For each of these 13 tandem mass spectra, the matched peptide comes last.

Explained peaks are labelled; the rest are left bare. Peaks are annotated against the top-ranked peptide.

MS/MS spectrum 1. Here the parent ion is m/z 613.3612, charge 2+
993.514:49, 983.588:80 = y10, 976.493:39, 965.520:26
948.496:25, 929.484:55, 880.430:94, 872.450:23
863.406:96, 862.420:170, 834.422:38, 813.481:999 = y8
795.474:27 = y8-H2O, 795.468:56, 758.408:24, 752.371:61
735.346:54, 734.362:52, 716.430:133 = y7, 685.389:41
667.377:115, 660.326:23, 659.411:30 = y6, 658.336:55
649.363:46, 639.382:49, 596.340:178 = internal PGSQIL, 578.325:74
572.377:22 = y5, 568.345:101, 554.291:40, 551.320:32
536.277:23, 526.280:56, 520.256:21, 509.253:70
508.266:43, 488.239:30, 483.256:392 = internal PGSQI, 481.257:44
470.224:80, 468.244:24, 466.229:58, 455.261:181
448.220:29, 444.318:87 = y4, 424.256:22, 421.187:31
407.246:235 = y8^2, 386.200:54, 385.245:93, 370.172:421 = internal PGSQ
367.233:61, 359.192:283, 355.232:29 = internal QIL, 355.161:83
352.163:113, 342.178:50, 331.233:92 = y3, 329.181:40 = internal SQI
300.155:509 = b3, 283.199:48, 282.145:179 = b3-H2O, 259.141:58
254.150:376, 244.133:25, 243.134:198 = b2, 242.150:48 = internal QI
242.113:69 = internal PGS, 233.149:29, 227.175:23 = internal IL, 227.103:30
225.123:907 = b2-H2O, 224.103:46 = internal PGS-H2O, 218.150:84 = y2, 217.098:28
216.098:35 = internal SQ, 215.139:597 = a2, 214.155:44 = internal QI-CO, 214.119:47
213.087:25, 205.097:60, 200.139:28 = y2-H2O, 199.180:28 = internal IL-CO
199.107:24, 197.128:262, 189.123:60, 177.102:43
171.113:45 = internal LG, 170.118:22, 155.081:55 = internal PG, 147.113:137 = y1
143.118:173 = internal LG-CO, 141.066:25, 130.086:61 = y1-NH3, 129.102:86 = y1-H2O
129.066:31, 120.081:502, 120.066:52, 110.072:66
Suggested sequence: ELGLPGSQILAK
ID confidence: confident
Runners-up: none
Chemical formula: C55H96N14O17
Bonds covered: 10 of 11
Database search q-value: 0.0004
Residues whose order the peaks leave open: E1-L2

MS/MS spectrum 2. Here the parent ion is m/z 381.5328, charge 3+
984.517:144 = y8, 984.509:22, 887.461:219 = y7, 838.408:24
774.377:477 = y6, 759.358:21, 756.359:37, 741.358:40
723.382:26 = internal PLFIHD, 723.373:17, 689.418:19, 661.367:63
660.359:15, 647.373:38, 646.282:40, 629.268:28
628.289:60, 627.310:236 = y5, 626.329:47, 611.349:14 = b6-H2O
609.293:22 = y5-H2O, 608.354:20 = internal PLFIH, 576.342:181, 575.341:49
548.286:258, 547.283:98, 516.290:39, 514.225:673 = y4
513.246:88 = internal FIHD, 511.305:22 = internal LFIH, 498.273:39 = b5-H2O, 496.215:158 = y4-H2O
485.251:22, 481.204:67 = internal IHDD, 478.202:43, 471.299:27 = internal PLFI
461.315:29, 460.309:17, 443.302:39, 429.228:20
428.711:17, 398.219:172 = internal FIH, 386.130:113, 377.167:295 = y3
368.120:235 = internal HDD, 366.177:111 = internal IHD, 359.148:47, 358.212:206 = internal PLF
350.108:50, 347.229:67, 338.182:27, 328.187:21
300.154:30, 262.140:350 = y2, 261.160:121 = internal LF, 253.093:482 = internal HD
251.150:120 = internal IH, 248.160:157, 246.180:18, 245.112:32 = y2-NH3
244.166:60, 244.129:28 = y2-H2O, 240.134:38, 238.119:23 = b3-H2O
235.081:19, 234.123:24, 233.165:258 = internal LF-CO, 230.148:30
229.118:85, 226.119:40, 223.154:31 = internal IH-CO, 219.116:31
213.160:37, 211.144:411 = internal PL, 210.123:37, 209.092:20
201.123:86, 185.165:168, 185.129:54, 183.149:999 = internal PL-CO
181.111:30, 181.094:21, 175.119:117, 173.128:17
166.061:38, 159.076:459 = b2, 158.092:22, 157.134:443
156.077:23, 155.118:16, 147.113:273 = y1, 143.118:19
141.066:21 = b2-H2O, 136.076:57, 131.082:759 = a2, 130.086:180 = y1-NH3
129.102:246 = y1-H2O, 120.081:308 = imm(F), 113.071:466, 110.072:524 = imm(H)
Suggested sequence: GTPLFIHDDK
ID confidence: confident
Runners-up: none
Chemical formula: C52H79N13O16
Bonds covered: 8 of 9
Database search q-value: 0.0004
Residues whose order the peaks leave open: G1-T2

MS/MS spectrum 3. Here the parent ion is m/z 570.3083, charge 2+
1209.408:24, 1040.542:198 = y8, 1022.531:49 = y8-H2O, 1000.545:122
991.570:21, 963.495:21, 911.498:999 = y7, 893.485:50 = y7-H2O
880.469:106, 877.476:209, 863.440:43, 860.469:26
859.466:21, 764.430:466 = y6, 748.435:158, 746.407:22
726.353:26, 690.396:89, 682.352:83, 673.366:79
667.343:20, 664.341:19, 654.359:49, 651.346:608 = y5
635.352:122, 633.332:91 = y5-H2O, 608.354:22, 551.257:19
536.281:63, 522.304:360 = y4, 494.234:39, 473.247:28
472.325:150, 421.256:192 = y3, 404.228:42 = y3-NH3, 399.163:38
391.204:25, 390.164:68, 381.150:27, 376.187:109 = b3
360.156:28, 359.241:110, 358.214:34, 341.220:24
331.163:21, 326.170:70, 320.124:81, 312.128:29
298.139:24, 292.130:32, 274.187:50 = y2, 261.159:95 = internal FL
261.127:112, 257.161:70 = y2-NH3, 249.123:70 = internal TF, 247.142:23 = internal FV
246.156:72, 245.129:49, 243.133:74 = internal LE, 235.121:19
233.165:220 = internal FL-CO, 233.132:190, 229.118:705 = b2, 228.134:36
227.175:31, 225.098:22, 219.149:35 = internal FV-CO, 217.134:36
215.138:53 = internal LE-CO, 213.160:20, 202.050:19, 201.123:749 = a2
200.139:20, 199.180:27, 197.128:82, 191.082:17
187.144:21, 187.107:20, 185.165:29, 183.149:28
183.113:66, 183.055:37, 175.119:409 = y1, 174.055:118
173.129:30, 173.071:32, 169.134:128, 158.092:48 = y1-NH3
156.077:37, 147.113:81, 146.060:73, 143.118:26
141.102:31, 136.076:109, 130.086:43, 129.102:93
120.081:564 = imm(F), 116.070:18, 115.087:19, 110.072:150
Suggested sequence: VEFLETFVR
ID confidence: confident
Runners-up: none
Chemical formula: C54H82N12O15
Bonds covered: 8 of 8
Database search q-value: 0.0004
Residues whose order the peaks leave open: none

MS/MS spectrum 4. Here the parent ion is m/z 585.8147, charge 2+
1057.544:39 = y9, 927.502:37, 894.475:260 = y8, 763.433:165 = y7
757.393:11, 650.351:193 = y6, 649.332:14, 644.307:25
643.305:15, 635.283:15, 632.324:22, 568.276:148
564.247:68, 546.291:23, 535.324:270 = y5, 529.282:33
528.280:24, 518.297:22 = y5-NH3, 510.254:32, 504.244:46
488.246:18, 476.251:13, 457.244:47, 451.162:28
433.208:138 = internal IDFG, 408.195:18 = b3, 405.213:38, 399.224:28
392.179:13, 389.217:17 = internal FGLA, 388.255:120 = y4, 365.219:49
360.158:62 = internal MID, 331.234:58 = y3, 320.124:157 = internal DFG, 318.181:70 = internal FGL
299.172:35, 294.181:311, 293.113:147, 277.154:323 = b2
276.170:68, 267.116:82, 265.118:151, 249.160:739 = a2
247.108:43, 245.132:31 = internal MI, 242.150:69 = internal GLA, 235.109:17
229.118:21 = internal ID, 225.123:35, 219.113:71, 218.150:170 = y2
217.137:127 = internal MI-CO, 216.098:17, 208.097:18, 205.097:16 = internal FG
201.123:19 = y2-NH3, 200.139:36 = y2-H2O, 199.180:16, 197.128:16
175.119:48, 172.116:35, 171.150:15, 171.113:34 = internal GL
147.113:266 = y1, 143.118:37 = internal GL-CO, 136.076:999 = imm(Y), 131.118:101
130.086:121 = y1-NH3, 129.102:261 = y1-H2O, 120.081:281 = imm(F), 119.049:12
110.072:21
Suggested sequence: LYMIDFGLAK
ID confidence: confident
Runners-up: none
Chemical formula: C56H87N11O14S
Bonds covered: 9 of 9
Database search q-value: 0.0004
Residues whose order the peaks leave open: none

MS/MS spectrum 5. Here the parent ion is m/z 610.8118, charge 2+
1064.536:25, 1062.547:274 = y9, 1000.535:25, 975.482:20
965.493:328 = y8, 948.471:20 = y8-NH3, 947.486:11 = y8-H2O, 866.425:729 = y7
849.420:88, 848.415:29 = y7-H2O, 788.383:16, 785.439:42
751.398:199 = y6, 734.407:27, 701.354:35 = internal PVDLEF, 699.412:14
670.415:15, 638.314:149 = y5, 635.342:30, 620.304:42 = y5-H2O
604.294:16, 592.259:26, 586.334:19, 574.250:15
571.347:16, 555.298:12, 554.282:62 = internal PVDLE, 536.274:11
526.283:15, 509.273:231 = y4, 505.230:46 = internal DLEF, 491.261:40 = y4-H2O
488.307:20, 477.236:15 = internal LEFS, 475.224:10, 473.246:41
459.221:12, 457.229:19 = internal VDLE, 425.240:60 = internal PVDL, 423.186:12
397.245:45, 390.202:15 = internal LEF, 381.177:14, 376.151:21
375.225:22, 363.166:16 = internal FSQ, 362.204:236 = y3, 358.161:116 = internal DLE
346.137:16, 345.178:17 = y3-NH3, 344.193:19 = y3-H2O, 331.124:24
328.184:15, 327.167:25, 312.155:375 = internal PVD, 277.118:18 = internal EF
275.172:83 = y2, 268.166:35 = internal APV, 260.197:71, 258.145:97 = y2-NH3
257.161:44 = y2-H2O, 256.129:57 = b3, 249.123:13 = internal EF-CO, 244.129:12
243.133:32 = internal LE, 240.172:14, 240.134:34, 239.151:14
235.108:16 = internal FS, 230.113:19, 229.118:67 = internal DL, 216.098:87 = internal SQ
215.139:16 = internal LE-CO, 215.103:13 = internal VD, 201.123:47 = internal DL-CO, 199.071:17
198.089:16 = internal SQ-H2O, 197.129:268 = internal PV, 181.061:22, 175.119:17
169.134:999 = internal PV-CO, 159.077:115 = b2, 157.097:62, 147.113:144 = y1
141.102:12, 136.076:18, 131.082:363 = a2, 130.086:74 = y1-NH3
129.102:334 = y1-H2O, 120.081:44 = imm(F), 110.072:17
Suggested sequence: SAPVDLEFSQK
ID confidence: confident
Runners-up: none
Chemical formula: C54H85N13O19
Bonds covered: 9 of 10
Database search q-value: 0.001
Residues whose order the peaks leave open: S1-A2

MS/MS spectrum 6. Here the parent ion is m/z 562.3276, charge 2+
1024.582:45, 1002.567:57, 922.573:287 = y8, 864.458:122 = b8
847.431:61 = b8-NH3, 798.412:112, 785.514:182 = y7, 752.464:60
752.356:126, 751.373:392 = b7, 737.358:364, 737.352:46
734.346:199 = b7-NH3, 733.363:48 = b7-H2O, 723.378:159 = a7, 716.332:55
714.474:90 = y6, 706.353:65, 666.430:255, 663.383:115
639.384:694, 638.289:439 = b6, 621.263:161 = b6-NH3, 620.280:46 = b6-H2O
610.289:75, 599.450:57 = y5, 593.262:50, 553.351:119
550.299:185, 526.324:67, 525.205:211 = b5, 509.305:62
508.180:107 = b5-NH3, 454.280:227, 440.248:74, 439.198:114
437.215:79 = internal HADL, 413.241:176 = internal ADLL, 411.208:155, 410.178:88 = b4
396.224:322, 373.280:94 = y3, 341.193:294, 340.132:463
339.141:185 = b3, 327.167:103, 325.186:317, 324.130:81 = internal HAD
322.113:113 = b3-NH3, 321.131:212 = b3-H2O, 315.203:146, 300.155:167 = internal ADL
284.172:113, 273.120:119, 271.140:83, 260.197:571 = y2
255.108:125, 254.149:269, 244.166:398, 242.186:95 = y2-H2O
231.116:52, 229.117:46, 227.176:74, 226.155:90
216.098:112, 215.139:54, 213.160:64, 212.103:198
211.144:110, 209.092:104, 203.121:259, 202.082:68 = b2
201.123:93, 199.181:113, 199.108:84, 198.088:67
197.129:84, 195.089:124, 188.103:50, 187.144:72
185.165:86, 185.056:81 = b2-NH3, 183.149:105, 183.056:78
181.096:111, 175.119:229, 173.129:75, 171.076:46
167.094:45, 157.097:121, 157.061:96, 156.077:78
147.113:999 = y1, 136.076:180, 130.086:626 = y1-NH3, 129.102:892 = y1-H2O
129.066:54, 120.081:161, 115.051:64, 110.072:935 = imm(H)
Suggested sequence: SNHADLLILK
ID confidence: confident
Runners-up: none
Chemical formula: C50H86N14O15
Bonds covered: 8 of 9
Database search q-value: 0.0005
Protein match: 26S proteasome non-ATPase regulatory subunit 1 (LOC118267453, A0A2H1W0Q6)
Organism: Spodoptera frugiperda
Residues whose order the peaks leave open: S1-N2

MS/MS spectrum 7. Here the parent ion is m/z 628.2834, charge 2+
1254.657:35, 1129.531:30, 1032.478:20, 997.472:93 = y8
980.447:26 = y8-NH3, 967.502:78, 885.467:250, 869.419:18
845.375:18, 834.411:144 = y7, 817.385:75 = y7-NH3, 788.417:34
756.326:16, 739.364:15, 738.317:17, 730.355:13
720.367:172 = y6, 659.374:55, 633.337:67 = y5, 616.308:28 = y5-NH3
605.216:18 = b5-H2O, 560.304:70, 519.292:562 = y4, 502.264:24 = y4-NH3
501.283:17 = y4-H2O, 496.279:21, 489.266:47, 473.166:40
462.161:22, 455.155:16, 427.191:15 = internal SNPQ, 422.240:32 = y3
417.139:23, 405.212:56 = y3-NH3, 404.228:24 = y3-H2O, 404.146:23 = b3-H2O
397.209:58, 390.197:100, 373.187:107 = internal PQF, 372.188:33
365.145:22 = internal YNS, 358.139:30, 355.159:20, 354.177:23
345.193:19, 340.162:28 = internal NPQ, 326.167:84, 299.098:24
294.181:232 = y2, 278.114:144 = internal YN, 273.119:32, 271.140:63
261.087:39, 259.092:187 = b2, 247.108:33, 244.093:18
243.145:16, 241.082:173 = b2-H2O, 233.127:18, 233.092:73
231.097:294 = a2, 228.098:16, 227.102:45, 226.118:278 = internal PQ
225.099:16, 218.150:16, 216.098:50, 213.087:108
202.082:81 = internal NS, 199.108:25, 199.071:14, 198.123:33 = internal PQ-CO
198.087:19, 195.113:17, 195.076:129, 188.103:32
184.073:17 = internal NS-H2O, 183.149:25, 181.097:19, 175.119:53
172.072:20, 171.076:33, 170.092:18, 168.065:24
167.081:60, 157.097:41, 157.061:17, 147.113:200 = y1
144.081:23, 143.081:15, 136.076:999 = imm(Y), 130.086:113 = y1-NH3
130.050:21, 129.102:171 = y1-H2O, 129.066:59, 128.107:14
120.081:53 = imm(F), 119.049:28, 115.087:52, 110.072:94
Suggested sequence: EEYNSNPQFK
ID confidence: confident
Runners-up: none
Chemical formula: C55H78N14O20
Bonds covered: 8 of 9
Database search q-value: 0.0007
Protein match: SFRICE_008020 (LOC118269726, A0A2H1VTQ6)
Organism: Spodoptera frugiperda
Residues whose order the peaks leave open: none

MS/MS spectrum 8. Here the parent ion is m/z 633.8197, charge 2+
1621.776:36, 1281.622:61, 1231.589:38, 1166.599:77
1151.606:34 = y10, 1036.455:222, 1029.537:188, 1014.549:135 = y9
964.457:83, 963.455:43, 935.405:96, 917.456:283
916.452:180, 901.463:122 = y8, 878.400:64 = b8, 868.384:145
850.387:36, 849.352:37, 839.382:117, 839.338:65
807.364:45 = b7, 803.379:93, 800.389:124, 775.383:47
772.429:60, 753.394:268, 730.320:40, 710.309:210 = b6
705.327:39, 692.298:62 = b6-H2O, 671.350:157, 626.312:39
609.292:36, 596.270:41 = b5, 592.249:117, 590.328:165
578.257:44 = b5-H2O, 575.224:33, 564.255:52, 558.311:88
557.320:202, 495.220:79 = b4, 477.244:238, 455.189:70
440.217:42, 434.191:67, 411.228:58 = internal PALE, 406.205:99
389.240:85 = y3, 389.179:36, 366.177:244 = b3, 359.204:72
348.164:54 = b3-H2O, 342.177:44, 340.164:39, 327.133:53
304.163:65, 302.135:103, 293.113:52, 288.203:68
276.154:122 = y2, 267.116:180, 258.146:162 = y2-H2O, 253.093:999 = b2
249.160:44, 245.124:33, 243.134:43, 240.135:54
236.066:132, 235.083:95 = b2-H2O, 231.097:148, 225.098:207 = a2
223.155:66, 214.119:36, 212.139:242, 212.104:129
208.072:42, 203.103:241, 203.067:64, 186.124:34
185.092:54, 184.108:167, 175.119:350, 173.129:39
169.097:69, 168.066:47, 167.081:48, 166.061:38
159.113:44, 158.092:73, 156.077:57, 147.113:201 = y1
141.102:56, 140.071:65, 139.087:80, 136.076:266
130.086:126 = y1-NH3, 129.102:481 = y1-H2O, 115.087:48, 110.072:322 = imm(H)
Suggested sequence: DHLETNPALEK
ID confidence: confident
Runners-up: none
Chemical formula: C54H87N15O20
Bonds covered: 10 of 10
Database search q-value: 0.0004
Protein match: 60S acidic ribosomal protein P0 (LOC118262435, Q8WQJ2)
Organism: Spodoptera frugiperda
Residues whose order the peaks leave open: none

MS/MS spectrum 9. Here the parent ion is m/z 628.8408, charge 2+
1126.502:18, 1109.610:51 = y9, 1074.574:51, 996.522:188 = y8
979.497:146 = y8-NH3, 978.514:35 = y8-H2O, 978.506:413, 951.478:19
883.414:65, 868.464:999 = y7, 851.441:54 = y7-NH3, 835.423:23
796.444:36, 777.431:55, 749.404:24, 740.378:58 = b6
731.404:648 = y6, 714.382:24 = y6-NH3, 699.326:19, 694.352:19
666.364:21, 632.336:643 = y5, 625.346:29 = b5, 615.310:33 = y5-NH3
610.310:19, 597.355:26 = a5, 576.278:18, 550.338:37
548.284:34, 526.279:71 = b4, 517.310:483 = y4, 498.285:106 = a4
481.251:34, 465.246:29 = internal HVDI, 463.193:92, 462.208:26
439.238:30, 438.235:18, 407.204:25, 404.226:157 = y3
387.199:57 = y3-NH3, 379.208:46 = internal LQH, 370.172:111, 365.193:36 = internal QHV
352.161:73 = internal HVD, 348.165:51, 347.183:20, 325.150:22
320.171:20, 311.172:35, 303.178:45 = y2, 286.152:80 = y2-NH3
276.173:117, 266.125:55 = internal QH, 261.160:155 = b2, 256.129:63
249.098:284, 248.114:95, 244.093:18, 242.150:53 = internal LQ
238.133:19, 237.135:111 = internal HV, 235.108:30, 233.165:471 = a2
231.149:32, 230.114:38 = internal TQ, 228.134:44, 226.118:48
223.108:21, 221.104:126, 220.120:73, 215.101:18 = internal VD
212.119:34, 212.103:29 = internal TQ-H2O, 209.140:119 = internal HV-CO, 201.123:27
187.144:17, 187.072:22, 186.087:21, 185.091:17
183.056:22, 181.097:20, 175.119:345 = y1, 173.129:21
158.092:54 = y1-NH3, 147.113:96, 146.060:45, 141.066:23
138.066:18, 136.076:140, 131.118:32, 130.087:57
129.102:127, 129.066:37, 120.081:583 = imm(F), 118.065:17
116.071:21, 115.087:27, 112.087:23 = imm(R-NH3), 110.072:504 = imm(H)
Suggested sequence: FLQHVDITQR
ID confidence: confident
Runners-up: none
Chemical formula: C56H89N17O16
Bonds covered: 9 of 9
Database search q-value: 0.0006
Protein match: Prefoldin subunit 1 (LOC118270405, A0A9R0D6I0)
Organism: Spodoptera frugiperda
Residues whose order the peaks leave open: none

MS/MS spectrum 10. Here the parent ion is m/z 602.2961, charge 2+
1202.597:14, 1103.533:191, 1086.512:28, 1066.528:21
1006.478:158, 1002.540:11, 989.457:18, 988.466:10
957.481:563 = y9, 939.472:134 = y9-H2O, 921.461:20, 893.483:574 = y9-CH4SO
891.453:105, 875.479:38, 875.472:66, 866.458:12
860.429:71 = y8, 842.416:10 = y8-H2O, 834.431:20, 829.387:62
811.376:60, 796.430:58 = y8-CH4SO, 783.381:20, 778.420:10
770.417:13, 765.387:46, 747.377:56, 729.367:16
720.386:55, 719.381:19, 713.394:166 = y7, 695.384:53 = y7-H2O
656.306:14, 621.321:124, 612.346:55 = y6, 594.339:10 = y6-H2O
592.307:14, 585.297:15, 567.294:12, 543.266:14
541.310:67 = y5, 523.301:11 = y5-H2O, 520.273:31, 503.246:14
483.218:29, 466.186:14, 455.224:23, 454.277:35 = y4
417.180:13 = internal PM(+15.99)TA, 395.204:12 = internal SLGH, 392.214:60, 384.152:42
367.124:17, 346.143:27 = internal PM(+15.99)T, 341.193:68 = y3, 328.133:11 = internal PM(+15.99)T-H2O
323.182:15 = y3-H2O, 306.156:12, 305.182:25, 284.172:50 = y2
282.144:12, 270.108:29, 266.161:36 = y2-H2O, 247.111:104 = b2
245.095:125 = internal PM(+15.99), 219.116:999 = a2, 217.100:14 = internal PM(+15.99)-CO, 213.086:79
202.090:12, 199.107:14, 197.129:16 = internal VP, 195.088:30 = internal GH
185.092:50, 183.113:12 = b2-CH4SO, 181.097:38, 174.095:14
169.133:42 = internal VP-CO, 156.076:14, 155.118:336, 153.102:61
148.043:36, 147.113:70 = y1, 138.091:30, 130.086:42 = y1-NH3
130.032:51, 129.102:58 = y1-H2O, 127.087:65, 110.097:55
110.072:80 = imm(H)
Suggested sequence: M(+15.99)VPM(+15.99)TASLGHK
ID confidence: confident
Runners-up: none
Chemical formula: C50H86N14O16S2
Bonds covered: 9 of 10
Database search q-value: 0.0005
Protein match: Aldo-keto reductase family 1 member B1-like isoform X1 (LOC118278850, A0A9R0DHP9)
Organism: Spodoptera frugiperda
Residues whose order the peaks leave open: M1-V2

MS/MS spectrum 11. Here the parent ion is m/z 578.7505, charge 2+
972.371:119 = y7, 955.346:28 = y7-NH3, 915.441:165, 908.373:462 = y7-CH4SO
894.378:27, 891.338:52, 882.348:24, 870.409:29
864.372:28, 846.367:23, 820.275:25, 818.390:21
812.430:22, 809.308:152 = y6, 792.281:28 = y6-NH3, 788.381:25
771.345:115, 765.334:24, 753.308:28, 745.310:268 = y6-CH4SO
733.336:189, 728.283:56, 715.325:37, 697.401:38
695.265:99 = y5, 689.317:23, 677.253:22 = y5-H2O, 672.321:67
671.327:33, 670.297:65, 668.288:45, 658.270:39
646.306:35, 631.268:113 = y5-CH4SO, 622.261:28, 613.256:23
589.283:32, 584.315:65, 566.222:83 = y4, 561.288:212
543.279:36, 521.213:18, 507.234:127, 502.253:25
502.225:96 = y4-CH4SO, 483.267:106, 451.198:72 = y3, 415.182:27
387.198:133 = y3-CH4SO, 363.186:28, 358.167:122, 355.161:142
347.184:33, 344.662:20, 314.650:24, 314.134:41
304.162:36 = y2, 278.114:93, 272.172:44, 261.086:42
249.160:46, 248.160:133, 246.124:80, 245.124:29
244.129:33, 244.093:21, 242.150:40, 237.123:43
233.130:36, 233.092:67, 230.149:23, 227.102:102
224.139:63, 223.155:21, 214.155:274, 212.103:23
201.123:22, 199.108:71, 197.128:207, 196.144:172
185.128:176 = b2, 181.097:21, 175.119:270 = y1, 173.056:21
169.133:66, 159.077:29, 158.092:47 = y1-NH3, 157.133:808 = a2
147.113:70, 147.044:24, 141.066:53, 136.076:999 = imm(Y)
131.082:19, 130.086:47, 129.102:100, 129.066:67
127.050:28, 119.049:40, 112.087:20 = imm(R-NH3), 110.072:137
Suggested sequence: AIYNEDM(+15.99)ER
ID confidence: confident
Runners-up: none
Chemical formula: C47H73N13O19S
Bonds covered: 7 of 8
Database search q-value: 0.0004
Residues whose order the peaks leave open: A1-I2

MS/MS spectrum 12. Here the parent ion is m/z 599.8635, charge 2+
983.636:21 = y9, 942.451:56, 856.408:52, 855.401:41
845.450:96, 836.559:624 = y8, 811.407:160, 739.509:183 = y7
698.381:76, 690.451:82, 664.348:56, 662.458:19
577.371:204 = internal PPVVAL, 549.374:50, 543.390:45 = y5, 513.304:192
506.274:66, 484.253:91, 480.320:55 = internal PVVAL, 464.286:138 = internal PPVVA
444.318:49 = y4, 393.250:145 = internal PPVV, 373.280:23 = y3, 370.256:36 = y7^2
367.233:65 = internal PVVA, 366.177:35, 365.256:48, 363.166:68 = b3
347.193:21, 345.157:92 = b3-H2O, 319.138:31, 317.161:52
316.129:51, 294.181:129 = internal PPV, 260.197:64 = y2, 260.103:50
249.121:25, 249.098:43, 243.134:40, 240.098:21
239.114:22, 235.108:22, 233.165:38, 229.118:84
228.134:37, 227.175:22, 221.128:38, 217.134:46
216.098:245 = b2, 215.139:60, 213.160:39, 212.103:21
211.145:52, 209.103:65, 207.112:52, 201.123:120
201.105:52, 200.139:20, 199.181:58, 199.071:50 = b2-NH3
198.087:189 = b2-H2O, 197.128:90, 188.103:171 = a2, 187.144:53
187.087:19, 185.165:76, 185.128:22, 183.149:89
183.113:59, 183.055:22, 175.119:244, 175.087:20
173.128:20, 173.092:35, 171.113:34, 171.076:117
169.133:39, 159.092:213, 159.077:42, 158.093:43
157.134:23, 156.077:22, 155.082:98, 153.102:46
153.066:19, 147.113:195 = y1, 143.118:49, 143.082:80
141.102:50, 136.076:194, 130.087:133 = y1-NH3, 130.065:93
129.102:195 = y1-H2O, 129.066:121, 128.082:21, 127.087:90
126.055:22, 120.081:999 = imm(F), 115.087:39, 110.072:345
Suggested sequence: NTFPPVVALLK
ID confidence: confident
Runners-up: none
Chemical formula: C58H95N13O14
Bonds covered: 8 of 10
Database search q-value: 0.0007
Residues whose order the peaks leave open: N1-T2, P5-V6

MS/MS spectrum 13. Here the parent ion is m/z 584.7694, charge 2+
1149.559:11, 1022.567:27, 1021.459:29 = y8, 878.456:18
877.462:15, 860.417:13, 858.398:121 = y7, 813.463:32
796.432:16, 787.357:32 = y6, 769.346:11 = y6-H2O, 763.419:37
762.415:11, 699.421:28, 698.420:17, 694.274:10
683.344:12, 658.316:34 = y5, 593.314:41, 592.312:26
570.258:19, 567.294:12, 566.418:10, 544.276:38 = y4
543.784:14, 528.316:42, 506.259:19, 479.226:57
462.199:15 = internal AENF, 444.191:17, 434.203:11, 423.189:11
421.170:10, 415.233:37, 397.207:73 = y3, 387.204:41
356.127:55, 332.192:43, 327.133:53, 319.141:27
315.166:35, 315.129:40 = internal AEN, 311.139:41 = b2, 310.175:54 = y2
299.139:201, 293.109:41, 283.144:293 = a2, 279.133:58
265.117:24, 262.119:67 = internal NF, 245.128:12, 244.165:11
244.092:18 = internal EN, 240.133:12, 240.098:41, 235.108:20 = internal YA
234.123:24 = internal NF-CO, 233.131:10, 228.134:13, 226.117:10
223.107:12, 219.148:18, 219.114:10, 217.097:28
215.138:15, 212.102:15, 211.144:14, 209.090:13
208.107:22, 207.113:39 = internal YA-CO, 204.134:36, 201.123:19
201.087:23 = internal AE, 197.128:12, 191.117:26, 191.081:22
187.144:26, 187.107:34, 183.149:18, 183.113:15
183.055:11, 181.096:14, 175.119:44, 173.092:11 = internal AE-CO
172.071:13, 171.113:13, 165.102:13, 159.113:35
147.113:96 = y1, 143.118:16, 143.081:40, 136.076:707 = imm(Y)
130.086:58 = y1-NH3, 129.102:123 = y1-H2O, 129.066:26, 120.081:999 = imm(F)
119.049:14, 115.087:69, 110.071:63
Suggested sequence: FYAENFSYK
ID confidence: confident
Runners-up: none
Chemical formula: C57H73N11O16
Bonds covered: 8 of 8
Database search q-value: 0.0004
Protein match: Epoxide hydrolase (LOC118279322, A0A9R0ET01)
Organism: Spodoptera frugiperda
Residues whose order the peaks leave open: none

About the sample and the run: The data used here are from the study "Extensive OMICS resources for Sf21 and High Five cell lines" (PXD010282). Species in the dataset: Spodoptera frugiperda and Trichoplusia ni. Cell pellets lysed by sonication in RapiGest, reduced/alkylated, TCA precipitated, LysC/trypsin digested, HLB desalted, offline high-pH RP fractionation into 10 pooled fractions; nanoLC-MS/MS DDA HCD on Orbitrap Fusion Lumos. Proteins were proteolysed with trypsin. Fragments with a clear isotope pattern were recalculated as singly charged ions.